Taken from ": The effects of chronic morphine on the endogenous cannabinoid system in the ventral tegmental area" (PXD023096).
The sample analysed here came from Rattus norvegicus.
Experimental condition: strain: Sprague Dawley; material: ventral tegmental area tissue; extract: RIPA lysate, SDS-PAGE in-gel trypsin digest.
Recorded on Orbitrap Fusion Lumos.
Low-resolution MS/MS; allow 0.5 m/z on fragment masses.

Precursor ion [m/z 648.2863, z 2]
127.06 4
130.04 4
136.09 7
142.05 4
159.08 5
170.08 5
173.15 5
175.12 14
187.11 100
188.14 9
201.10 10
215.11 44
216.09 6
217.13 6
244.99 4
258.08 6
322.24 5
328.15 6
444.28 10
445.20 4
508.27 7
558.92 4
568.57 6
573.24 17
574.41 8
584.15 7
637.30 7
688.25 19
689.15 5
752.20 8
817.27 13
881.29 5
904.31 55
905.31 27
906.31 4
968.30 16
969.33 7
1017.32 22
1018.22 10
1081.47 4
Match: DVLSEDEWM[Oxidation]R
Certainty: 99%
Also possible: none close
Elemental formula: C54H82N14O21S
Calculated monoisotopic mass: 1294.5500 Da
Explained intensity: 45%
Bonds covered: 8 of 9
Species: Rattus norvegicus
Observed mass: 1294.558 Da
Order taken from the database: D1-V2
Identified fragments: {"187.11": "a2", "215.11": "b2", "968.30": "y7", "175.12": "y1", "752.20": "y5", "637.30": "y4", "969.33": "y7 13C", "508.27": "y3", "328.15": "b3", "159.08": "imm. W", "881.29": "y6", "322.24": "y2", "1081.47": "y8"}